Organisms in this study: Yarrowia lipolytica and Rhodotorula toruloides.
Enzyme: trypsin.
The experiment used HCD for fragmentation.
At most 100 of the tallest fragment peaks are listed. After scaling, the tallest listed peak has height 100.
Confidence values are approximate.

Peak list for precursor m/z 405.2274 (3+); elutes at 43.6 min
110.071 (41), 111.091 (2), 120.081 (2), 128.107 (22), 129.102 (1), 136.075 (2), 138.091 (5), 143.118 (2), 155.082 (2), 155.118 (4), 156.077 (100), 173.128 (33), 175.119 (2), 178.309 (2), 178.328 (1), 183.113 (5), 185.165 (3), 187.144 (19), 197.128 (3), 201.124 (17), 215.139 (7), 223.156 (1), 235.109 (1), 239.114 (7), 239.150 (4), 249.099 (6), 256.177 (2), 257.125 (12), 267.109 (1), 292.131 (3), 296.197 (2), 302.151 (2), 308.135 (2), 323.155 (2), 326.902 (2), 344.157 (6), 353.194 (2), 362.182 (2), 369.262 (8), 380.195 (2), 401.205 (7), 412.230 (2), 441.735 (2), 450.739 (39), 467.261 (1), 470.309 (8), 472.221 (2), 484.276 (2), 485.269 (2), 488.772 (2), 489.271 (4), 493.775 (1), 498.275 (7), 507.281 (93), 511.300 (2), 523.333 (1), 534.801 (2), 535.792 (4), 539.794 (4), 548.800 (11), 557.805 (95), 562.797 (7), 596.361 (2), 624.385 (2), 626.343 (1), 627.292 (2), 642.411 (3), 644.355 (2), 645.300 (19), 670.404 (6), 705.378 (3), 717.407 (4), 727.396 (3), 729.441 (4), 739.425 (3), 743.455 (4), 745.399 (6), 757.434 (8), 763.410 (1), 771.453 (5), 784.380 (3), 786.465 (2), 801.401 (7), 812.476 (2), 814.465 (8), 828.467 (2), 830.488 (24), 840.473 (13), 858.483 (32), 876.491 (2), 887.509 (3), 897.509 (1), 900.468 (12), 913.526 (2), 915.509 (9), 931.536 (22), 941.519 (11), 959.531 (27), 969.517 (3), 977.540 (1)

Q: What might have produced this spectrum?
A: {"VTLVRPGFSTH": "99%"}

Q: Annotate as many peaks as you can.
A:
- 156.077: y(1)
- 257.125: y(2)
- 344.157: y(3)
- 645.300: y(6)
- 323.155: y(6)++
- 801.401: y(7)
- 401.205: y(7)++
- 900.468: y(8)
- 450.739: y(8)++
- 507.281: y(9)++
- 557.805: y(10)++
- 201.124: b(2)
- 239.114: y(2)-H2O
- 627.292: y(6)-H2O
- 784.380: y(7)-NH3
- 441.735: y(8)-H2O++
- 498.275: y(9)-H2O++
- 548.800: y(10)-H2O++
- 183.113: b(2)-H2O
- 296.197: b(3)-H2O
- 173.128: a(2)
- 155.082: internal-PG
- 187.144: internal-TL-CO
- 197.128: internal-TL-H2O
- 215.139: internal-TL
- 235.109: internal-FS
- 256.177: internal-VR
- 292.131: internal-GFS
- 302.151: internal-PGF
- 369.262: internal-LVR
- 470.309: internal-TLVR
- 110.071: imm(H)
- 120.081: imm(F)

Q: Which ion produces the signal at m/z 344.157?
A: The ion at m/z 344.157 is y(3), corresponding to the last 3 residues (STH), charge 1+.